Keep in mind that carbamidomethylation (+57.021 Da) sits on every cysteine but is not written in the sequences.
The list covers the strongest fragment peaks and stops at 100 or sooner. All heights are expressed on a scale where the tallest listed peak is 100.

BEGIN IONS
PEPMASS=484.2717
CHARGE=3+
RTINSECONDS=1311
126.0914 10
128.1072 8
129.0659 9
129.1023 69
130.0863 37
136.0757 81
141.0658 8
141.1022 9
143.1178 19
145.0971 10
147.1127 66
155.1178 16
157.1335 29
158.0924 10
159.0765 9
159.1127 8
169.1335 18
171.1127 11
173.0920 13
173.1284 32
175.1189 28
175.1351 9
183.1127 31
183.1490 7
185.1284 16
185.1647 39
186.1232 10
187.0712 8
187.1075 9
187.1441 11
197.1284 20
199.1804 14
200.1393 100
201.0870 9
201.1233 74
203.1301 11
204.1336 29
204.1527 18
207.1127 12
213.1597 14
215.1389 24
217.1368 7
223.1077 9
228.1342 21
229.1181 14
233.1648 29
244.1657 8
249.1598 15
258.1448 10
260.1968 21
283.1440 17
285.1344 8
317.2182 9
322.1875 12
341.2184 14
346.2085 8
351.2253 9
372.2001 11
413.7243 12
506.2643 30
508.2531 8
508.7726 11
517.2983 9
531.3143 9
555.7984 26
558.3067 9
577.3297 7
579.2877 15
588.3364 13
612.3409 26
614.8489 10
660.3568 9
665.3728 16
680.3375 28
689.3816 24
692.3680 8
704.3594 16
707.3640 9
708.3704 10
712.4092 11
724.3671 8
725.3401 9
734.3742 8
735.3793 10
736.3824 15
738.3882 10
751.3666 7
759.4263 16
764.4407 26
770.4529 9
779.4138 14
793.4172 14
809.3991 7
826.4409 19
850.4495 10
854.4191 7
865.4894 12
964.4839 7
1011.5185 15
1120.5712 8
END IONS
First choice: NLLVGQHTAEQIK
Posterior probability: 0.99
Mods: none
Monoisotopic mass: 1449.7940 Da
Precursor mass error: -0.5 ppm
Intensity explained: 29%
Bonds covered: 9 of 12
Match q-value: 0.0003
Observed mass: 1449.793 Da
Identified fragments:
- 200.1393: a2
- 129.1023: y1-H2O
- 147.1127: y1
- 130.0863: y1-NH3
- 506.2643: y9²⁺
- 612.3409: y11²⁺
- 555.7984: y10²⁺
- 689.3816: y6
- 228.1342: b2
- 260.1968: y2
- 826.4409: y7
- 1011.5185: y9
- 341.2184: b3
- 588.3364: y5
- 413.7243: y7²⁺
- 517.2983: y4

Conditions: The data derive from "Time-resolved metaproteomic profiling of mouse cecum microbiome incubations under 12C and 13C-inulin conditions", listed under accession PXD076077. The peptides come from proteins digested with trypsin. How were the spectra acquired? On Orbitrap Fusion, using HCD.